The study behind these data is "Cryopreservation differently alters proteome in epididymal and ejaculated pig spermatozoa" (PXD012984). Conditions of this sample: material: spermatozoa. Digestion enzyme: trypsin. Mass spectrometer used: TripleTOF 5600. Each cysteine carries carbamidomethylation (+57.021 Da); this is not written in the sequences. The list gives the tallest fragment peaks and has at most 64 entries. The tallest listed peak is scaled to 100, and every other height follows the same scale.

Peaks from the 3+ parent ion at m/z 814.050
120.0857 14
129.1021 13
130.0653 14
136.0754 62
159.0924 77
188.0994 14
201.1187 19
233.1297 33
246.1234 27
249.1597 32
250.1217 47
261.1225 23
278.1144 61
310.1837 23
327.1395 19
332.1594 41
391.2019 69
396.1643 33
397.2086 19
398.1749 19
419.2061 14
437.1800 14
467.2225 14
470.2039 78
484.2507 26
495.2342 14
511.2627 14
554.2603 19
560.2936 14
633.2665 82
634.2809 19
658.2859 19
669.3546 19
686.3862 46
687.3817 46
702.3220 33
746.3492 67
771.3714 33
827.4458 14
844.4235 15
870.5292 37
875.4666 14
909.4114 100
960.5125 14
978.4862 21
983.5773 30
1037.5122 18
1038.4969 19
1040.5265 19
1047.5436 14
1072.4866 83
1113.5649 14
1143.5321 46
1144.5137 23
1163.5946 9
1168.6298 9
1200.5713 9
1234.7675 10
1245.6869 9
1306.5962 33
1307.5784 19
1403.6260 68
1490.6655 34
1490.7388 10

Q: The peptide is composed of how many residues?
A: Residues: 18.

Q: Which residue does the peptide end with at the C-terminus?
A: Lysine (K)

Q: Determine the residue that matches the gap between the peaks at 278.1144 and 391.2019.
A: The peaks are 113.0875 apart, matching leucine or isoleucine (L/I) with residue mass 113.0841.

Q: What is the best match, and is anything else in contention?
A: NYLYPIWSPYAYYLYCYK
Confidence: almost certain, 99%
Alternative assignments: none in contention

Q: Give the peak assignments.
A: {"y1-18": 129.1021, "imm Y": 136.0754, "imm W": 159.0924, "internal-YP-28": 233.1297, "a2": 250.1217, "internal-YP": 261.1225, "b2": 278.1144, "internal-PYA": 332.1594, "b3": 391.2019, "y3": 470.2039, "b4": 554.2603, "y4": 633.2665, "b5-17": 634.2809, "internal-PYAYY": 658.2859, "y10(2+)": 702.3220, "y5": 746.3492, "internal-PYAYYL": 771.3714, "y6": 909.4114, "b8": 1037.5122, "y7": 1072.4866, "y8": 1143.5321, "y9": 1306.5962, "y10": 1403.6260, "y11": 1490.6655}